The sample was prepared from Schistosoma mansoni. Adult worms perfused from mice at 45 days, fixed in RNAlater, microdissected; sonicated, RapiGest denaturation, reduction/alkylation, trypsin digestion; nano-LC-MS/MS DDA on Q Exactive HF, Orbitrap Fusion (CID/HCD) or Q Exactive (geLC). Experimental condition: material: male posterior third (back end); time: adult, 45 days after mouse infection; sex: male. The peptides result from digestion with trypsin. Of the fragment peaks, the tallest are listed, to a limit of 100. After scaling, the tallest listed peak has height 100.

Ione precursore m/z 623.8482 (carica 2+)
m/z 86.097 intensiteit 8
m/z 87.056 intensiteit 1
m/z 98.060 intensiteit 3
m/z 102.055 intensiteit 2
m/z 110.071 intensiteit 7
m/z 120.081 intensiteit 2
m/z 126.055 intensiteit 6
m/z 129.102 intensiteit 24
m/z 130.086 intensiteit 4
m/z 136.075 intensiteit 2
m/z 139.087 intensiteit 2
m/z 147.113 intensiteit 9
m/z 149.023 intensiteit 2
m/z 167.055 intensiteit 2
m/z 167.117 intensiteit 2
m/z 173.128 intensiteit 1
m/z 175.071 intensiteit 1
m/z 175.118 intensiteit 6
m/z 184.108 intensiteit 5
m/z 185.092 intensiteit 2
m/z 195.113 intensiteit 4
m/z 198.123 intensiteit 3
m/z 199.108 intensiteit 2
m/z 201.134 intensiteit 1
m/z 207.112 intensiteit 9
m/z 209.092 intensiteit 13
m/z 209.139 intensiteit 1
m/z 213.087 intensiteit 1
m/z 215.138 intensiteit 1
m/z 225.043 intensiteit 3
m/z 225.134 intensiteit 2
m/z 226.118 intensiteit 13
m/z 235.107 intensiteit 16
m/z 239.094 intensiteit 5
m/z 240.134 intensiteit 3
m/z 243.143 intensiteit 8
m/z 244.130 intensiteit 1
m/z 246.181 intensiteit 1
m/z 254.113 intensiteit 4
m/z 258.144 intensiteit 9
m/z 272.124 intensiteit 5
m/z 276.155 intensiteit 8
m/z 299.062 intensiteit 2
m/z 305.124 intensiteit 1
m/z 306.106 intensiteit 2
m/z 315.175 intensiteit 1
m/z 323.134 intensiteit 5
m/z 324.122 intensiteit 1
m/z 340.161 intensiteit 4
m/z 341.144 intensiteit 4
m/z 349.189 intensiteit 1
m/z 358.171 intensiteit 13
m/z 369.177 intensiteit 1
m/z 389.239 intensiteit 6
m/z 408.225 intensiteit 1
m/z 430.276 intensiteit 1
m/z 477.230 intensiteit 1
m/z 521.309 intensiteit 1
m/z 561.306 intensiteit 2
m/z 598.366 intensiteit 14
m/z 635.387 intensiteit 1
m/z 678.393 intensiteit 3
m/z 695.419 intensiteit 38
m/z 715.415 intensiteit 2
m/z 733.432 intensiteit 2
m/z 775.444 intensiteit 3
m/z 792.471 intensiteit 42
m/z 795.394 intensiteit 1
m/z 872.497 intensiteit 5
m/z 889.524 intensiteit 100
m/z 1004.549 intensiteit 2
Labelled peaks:
86.097,immonium L/I
87.056,a_1
167.117,internal PP-CO
175.118,y_1
185.092,internal DP-CO
195.113,internal PP
213.087,internal DP
225.134,b_2-H2O
226.118,b_2-NH3
240.134,internal PAA
243.143,b_2
244.130,internal KD
340.161,b_3-H2O
341.144,b_3-NH3
358.171,b_3
408.225,internal PPAAA
430.276,y_4
521.309,internal PPAAAI
598.366,y_6
678.393,y_7-NH3
695.419,y_7
775.444,y_8-NH3
792.471,y_8
872.497,y_9-NH3
889.524,y_9
1004.549,y_10
Proposed peptide: NKDPPPPAAAIR, 0.99
Mods: none | Share of listed intensity explained: 61% | Bonds covered: 7 of 11 | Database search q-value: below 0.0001 | Protein match: Importin subunit alpha (G4LY37) | Protein positions: 233-244 | Protein's organism: Schistosoma mansoni | Measured neutral mass: 1245.682 Da